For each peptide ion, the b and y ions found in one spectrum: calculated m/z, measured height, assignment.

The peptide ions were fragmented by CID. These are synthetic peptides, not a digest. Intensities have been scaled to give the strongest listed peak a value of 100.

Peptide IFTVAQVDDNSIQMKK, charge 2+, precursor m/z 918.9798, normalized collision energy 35
275.208; 4 "y2" / 362.207; 9 "b3" / 406.248; 7 "y3" / 461.276; 6 "b4"
482.250; 4 "y8 2+" / 532.313; 9 "b5" / 534.307; 13 "y4" / 539.763; 4 "y9 2+"
589.298; 4 "y10 2+" / 647.391; 8 "y5" / 653.327; 12 "y11 2+" / 660.372; 13 "b6"
688.846; 14 "y12 2+" / 734.423; 16 "y6" / 738.380; 22 "y13 2+" / 759.440; 14 "b7"
788.904; 65 "y14 2+" / 845.927; 7 "b15 2+" / 848.466; 53 "y7" / 862.438; 28 "y15 2+"
874.467; 25 "b8" / 963.493; 41 "y8" / 989.494; 16 "b9" / 1078.520; 100 "y9"
1103.537; 5 "b10" / 1177.588; 73 "y10" / 1190.569; 5 "b11" / 1303.653; 4 "b12"
1305.647; 45 "y11" / 1376.684; 67 "y12" / 1431.711; 7 "b13" / 1475.752; 7 "y13"
1562.752; 7 "b14" / 1576.800; 6 "y14" / 1690.847; 5 "b15"

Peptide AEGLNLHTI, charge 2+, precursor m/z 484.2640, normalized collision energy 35
201.087; 34 "b2" / 233.150; 18 "y2" / 242.150; 2 "y4 2+" / 258.108; 11 "b3"
355.713; 2 "y6 2+" / 368.193; 3 "b7 2+" / 370.208; 18 "y3" / 371.193; 21 "b4"
384.224; 6 "y7 2+" / 418.717; 20 "b8 2+" / 448.745; 11 "y8 2+" / 597.336; 41 "y5"
598.320; 15 "b6" / 710.420; 7 "y6" / 735.378; 5 "b7" / 767.441; 100 "y7"
836.426; 5 "b8"

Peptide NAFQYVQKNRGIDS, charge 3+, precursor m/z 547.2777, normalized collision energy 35
186.087; 3 "b2" / 221.077; 1 "y2" / 333.156; 3 "b3" / 508.778; 2 "y9 2+"
590.309; 3 "y10 2+" / 625.325; 2 "b10 2+" / 654.339; 10 "y11 2+" / 710.378; 11 "b12 2+"
727.873; 100 "y12 2+" / 763.392; 6 "y13 2+" / 767.892; 30 "b13 2+"

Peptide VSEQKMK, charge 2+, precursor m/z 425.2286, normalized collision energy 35
147.113; 11 "y1" / 187.108; 20 "b2" / 278.153; 11 "y2" / 316.150; 3 "b3"
332.178; 14 "y5 2+" / 375.694; 100 "y6 2+" / 406.248; 54 "y3" / 444.209; 11 "b4"
534.307; 29 "y4" / 572.304; 9 "b5" / 663.349; 54 "y5" / 703.344; 31 "b6"
750.381; 49 "y6"

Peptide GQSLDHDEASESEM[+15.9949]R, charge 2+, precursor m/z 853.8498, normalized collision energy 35
322.154; 9 "y2" / 538.229; 27 "y4" / 603.738; 36 "y10 2+" / 638.289; 36 "b6"
661.252; 18 "y11 2+" / 667.272; 9 "y5" / 717.794; 18 "y12 2+" / 753.316; 55 "b7"
754.304; 55 "y6" / 761.310; 100 "y13 2+" / 825.341; 45 "y7" / 882.359; 36 "b8"
953.396; 36 "b9" / 954.383; 55 "y8" / 1040.428; 9 "b10" / 1069.410; 64 "y9"
1169.471; 36 "b11" / 1206.469; 55 "y10" / 1321.496; 36 "y11" / 1385.545; 27 "b13"

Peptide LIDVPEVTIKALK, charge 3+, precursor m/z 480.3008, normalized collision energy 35
227.175; 15 "b2" / 342.202; 3 "b3" / 386.768; 3 "y7 2+" / 441.271; 3 "b4"
499.816; 20 "y9 2+" / 549.350; 7 "y10 2+" / 606.864; 100 "y11 2+" / 663.406; 11 "y12 2+"